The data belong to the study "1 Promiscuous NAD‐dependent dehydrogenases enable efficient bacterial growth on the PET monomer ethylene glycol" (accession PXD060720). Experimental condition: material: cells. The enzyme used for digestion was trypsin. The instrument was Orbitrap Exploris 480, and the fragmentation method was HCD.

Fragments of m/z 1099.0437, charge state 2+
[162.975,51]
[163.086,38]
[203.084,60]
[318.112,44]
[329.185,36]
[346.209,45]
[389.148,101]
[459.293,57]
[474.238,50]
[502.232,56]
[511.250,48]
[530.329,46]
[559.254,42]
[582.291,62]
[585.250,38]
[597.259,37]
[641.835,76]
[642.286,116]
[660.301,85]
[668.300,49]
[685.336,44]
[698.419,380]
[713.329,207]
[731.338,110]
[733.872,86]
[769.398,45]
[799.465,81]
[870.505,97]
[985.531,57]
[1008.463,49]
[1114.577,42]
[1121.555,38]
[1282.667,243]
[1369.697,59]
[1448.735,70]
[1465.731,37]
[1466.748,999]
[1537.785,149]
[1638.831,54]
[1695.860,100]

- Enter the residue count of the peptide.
  Number of residues: 23.

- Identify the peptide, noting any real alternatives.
  AMADLGTAPSPAEDATPAALQAK
Probability correct: 99%

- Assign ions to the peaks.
  203.084  b2
318.112  internal-MAD
329.185  y3-NH3
346.209  y3
389.148  b4
459.293  y4
474.238  a5
502.232  b5
530.329  y5
559.254  b6
585.250  internal-PAEDAT
641.835  y13++
642.286  b7-H2O
660.301  b7
698.419  y7
713.329  b8-H2O
731.338  b8
733.872  y15++
769.398  y16++
799.465  y8
870.505  y9
985.531  y10
1114.577  y11
1282.667  y13
1369.697  y14
1448.735  y15-H2O
1466.748  y15
1537.785  y16
1638.831  y17
1695.860  y18

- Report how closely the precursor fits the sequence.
  Error in ppm: -0.2 (calculated m/z 1099.0439).

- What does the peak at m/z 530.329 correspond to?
  That's y5 at m/z 530.329, in other words the last 5 residues (ALQAK), charge 1+.

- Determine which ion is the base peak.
  Peak m/z 1466.748 -> y15: the last 15 residues (PSPAEDATPAALQAK), charge 1+.

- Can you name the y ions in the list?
  y3, y4, y5, y7, y8, y9, y10, y11, y13, y14, y15, y16, y17 and y18.